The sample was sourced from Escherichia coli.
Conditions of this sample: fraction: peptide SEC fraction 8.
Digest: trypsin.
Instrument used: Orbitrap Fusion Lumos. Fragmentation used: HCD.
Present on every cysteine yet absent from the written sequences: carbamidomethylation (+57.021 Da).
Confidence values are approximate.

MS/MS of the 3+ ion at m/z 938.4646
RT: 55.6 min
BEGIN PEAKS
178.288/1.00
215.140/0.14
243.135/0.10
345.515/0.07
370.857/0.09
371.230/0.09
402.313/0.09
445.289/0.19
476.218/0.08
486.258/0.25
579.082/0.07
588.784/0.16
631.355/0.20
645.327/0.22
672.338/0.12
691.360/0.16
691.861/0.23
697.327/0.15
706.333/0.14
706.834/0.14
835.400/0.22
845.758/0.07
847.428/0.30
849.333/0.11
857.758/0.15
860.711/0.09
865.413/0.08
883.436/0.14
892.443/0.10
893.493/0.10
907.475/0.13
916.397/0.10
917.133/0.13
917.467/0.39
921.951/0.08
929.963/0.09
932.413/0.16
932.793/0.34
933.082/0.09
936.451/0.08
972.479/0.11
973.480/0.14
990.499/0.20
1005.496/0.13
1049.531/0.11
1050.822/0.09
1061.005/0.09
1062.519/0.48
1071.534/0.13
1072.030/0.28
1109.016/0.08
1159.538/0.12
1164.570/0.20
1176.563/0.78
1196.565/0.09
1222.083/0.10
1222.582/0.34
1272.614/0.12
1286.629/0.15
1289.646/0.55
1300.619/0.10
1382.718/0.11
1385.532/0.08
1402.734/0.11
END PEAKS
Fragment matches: 445.289 y(4), 631.355 y(6) +AD, 847.428 y(8) +SE, 1005.496 y(10) +SA, 1062.519 y(11) +G, 1176.563 y(12) +N, 588.784 y(12) 2+, 1289.646 y(13) +I, 645.327 y(13) 2+, 1402.734 y(14) +I, 1071.534 y(20) 2+, 1164.570 y(21) 2+ +W, 1222.083 y(22) 2+ +D, 857.758 y(23) 3+ +K, 243.135 b(2) +IE, 371.230 b(3) +K, 486.258 b(4) +D, 672.338 b(5) +W, 835.400 b(6) +Y, 936.451 b(7) +T, 1049.531 b(8) +L, 1196.565 b(9) +M(ox), 706.333 b(11) 2+ +NT, 1159.538 y(12)-NH3, 1272.614 y(13)-NH3, 697.327 b(11)-H2O 2+, 215.140 a(2), 917.133 precursor-CH4SO 3+, 932.793 precursor-NH3 3+, 476.218 internal TLM(ox)N, 706.834 b(11) 2+ isotope, 917.467 precursor-CH4SO 3+ isotope, 1072.030 y(20) 2+ isotope
Matches: {"IEKDWYTLM(ox)NTIINGSASEADAARK": 0.99}
Modifications: oxidation on M9
Elemental formula: C121H193N33O42S
Monoisotopic mass: 2812.3702 Da
Precursor error: +0.6 ppm
Intensity explained: 60%
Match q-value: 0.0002
Protein's organism: Escherichia coli
Neutral mass: 2812.372 Da
Residues the ladder does not order: I1-E2, N10-T11, S16-A17, S18-E19, A20-D21, A22-K25